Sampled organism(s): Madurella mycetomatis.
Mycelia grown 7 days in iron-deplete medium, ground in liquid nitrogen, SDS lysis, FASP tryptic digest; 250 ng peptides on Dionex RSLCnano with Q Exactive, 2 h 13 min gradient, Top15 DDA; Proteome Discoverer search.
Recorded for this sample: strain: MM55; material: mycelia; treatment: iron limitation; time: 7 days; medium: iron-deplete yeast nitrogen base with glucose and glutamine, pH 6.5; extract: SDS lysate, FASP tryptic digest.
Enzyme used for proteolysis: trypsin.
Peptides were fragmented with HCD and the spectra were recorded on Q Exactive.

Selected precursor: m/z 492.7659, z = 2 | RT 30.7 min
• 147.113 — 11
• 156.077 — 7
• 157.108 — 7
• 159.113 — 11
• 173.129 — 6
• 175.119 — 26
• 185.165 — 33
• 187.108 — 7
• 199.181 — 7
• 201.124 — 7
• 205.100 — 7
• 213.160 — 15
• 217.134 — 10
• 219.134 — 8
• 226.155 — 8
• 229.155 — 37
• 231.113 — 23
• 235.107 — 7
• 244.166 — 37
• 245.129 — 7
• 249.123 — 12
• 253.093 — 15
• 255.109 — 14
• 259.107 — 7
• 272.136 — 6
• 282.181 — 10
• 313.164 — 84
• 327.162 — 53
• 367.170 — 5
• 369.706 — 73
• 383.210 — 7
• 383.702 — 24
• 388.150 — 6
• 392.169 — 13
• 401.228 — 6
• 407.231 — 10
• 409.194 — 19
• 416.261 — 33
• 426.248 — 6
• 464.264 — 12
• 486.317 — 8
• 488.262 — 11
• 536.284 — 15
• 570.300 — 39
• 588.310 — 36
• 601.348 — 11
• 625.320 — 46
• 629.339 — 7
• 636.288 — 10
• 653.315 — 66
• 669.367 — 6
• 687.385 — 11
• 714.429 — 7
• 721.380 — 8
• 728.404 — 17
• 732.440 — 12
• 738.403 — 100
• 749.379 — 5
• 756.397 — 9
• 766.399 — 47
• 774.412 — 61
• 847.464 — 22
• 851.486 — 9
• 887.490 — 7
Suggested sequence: HDRPFLLS (very high)
Modified residues: none; Formula: C45H69N13O12; Calculated mass: 983.5189 Da; Intensity explained: 36%; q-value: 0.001; Species: Madurella mycetomatis; Precursor neutral mass: 983.517 Da; Peptide ends: one end was not made by the enzyme; Order not fixed by the main ion series: P4-F5, L7-S8
Assignments:
y2	219.134
y6	732.440
y7	847.464
b2	253.093
b3	409.194
b5	653.315
b5 2+	327.162
b6	766.399
b6 2+	383.702
y2-H2O	201.124
y6-H2O	714.429
b3-NH3	392.169
b5-NH3	636.288
b6-NH3	749.379
a5	625.320
a6	738.403
internal-RPF	401.228